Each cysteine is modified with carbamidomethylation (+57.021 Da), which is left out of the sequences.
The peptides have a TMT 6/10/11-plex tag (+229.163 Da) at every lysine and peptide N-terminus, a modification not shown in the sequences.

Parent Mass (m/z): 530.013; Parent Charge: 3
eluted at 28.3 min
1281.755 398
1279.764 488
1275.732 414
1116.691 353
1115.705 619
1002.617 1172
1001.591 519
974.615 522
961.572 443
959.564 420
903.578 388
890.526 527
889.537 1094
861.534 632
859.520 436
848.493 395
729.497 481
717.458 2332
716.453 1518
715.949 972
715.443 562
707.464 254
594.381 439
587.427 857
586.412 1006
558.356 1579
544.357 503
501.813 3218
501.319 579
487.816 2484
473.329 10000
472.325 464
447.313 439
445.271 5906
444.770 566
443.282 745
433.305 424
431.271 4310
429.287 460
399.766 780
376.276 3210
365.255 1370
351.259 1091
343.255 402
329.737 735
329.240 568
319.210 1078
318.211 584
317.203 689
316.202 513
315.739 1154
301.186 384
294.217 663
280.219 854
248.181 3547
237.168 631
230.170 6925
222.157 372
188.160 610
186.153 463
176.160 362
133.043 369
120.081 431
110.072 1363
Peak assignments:
376.28  y1
473.33  y2
237.17  y2^2
586.41  y3
859.52  y5
587.43  b1
294.22  b1^2
329.74  b2^2
729.50  b3
365.26  b3^2
889.54  b4
445.27  b4^2
1002.62  b5
501.81  b5^2
1115.71  b6
558.36  b6^2
861.53  a4
133.04  imm. C(cam)
230.17  tag ion
Likeliest peptide: KAACLLPK
Probability correct: 0.99
Modifications: only the fixed ones
Formula: C64[13C]12H133N14[15N]3O16S
Monoisotopic mass: 1587.0151 Da
Protein match: Albumin (ALB, P02768)
Specificity: one end was not made by the enzyme
Stretches of unproven order: none

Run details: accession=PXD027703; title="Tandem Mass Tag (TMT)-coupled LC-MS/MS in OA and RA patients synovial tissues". The sample under study is from Homo sapiens. Recorded for this sample: run type: fraction series; material: synovial tissue; mixed groups: rheumatoid arthritis pools and osteoarthritis pools; extract: high pH reversed-phase peptide fraction. The peptides result from digestion with trypsin. Spectra from Q Exactive, fragmentation method HCD.